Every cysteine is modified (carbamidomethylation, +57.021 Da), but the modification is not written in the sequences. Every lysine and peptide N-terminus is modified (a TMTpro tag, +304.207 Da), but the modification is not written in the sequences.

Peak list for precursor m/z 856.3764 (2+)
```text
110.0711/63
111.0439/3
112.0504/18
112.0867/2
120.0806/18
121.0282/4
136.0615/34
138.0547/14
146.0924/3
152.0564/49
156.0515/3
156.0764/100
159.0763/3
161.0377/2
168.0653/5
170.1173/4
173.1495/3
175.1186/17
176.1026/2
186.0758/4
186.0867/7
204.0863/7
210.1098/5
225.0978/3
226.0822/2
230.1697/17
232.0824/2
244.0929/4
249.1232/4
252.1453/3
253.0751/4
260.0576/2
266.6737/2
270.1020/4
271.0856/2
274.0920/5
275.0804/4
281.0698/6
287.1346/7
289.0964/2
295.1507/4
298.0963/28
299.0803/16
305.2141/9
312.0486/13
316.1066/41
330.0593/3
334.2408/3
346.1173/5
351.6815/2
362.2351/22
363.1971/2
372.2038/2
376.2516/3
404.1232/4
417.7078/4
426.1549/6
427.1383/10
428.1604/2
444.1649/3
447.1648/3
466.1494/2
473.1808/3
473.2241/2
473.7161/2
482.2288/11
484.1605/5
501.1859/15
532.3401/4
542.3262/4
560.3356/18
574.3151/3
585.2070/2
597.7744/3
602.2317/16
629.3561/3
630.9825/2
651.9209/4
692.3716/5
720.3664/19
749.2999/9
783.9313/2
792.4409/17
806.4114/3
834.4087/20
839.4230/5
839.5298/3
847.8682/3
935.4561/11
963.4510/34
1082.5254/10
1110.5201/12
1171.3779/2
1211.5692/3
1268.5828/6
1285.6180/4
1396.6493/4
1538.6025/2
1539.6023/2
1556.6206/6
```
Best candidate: GPTCNEFTGQCH [99%]
Modifications: only the fixed ones; Molecular formula: C64[13C]7H107N19[15N]2O24S2; Monoisotopic mass: 1710.7415 Da; Share of listed intensity explained: 61%; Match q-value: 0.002; Source protein: Laminin subunit beta-2 (LAMB2, P55268); Location: 1104-1115; Species: Homo sapiens; Neutral mass: 1710.738 Da; Order not fixed by the main ion series: P2-T3
Matched peaks: 110.0711 = imm(H); 120.0806 = imm(F); 156.0764 = y_1; 159.0763 = int(TG); 186.0867 = int(GQ); 226.0822 = int(NE-18); 244.0929 = int(NE); 249.1232 = int(FT); 275.0804 = int(CN); 287.1346 = int(TGQ); 289.0964 = int(QC); 298.0963 = y_2-18; 305.2141 = intact tag; 316.1066 = y_2; 334.2408 = a_1; 346.1173 = int(GQC); 362.2351 = b_1; 404.1232 = int(CNE); 426.1549 = y_3-18; 427.1383 = y_3-17; 444.1649 = y_3; 447.1648 = int(TGQC); 473.1808 = int(PTCN); 484.1605 = y_4-17; 501.1859 = y_4; 532.3401 = a_3; 542.3262 = b_3-18; 560.3356 = b_3; 585.2070 = y_5-17; 602.2317 = y_5; 692.3716 = a_4; 720.3664 = b_4; 749.2999 = y_6; 806.4114 = a_5; 834.4087 = b_5; 847.8682 = p-17^2; 935.4561 = a_6; 963.4510 = b_6; 1082.5254 = a_7; 1110.5201 = b_7; 1211.5692 = b_8; 1268.5828 = b_9; 1396.6493 = b_10

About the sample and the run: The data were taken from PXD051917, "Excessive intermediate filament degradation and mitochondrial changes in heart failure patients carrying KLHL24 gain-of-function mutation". The origin of the sample is Homo sapiens. Cleaved with trypsin. Measured on Orbitrap Exploris 480 (HCD).